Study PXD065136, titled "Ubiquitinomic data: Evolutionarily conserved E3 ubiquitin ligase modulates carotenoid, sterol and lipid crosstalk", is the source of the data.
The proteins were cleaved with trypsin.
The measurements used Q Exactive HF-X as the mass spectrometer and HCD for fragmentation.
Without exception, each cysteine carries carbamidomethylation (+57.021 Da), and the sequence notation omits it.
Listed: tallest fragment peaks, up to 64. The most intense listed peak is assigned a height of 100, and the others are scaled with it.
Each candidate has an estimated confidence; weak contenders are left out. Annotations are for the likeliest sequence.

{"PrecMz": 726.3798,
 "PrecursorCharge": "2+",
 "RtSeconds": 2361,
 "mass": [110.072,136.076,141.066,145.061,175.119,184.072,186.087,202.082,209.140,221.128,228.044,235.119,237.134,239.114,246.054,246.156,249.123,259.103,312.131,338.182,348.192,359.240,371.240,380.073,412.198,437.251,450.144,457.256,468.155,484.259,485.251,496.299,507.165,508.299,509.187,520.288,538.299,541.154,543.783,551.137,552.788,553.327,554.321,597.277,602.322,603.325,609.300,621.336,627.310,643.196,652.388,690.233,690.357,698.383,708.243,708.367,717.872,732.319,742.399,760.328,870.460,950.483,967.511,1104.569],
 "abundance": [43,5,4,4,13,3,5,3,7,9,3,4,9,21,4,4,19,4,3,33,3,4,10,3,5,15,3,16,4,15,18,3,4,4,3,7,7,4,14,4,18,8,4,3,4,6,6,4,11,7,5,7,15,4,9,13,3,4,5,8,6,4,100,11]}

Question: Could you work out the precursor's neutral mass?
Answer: 1450.745 Da. Working: subtract the proton mass 1.00728 from the m/z, then multiply by 2.

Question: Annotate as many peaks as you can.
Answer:
175.119	y1
371.240	y3
508.299	y4
742.399	y6
870.460	y7
967.511	y8
484.259	y8^2
1104.569	y9
552.788	y9^2
602.322	y10^2
249.123	b2
348.192	b3
485.251	b4
950.483	y8-NH3
543.783	y9-H2O^2
221.128	a2
457.256	a4
717.872	parent-NH3^2
209.140	VH-CO internal
235.119	HP internal
237.134	VH internal
597.277	PQSFH internal
110.072	immonium H

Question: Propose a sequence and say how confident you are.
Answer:
- TFVHPQSFHPVR | 0.99

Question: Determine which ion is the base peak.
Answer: The ion y8 accounts for m/z 967.511: the last 8 residues (PQSFHPVR), charge 1+.